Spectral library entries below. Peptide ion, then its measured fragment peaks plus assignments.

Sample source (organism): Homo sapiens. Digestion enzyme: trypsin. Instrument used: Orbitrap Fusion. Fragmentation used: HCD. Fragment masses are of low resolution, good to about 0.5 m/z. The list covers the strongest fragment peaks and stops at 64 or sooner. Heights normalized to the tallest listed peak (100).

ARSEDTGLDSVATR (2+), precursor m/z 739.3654
129.10   4;
136.23   3;
157.09   4 "y1-H2O";
163.17   6;
175.16   16 "y1";
199.12   3;
217.14   4;
228.14   3 "b2";
246.19   5;
259.21   3 "y2-NH3";
260.22   3;
287.13   3 "a3";
303.07   3;
341.23   4;
347.26   8 "y3";
356.11   5;
390.73   8;
399.30   11;
418.26   7;
427.34   7 "b4-NH3";
444.20   5 "b4";
451.12   4;
494.01   4;
498.31   6;
533.32   15 "y5";
540.72   9;
559.41   14 "b5";
565.27   7;
592.01   9;
593.16   5;
611.48   10;
649.49   15;
675.10   9;
681.56   7;
689.98   100;
690.94   17;
717.63   6;
722.37   7;
730.52   8 "precursor-H2O 2+";
780.43   13;
803.28   5;
817.44   3;
851.36   3;
867.47   3;
868.70   5;
899.66   3;
903.52   2;
919.51   13 "y9";
920.47   4 "y9 isotope";
945.26   9 "b9";
980.41   10;
981.39   3;
1017.55   2 "y10-NH3";
1033.52   2;
1107.55   4;
1135.09   2;
1136.53   3;
1155.32   3;
1160.28   2;
1174.79   2;
1222.43   2;
1250.76   3 "y12";
1304.65   3;
1331.79   2
Conf.: 0.99

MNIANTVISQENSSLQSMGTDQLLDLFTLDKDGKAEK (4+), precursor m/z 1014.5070
129.16   17 "y1-H2O";
136.06   15;
173.13   14;
175.11   19;
199.22   13;
201.12   18;
216.16   21;
233.22   15;
244.32   14;
246.11   53 "b2";
299.25   13;
347.24   12 "y3";
359.19   28 "b3";
430.26   15 "b4";
532.42   18 "y5";
546.34   13;
586.35   16;
597.31   12;
615.33   12;
628.38   15 "b6-NH3";
645.31   15 "b6";
711.37   15;
726.39   22 "b7-H2O";
727.39   28 "b7-NH3";
728.40   29;
744.38   21 "b7";
776.60   14;
812.62   14;
839.56   14 "b8-H2O";
840.46   39 "b8-NH3";
841.46   18 "b8-NH3 isotope";
857.43   29 "b8";
890.59   15 "y8";
909.56   17;
944.62   15 "b9";
962.58   16;
973.68   15;
974.82   17;
975.64   21;
1025.80   24 "y18 2+";
1054.22   95 "y19 2+ or b20 2+";
1055.27   48;
1061.56   27;
1104.68   24 "y10";
1119.81   55 "y20 2+";
1120.62   39;
1154.56   24;
1163.33   100 "y21 2+";
1164.25   73;
1218.77   65;
1219.81   31;
1226.96   20;
1227.88   37;
1228.72   24;
1283.91   26 "y23 2+";
1319.09   16;
1327.02   24 "y24 2+";
1327.86   25;
1328.70   17;
1353.77   14;
1361.69   13;
1427.91   19 "y26 2+";
1428.74   17;
1493.10   12
Conf.: 0.99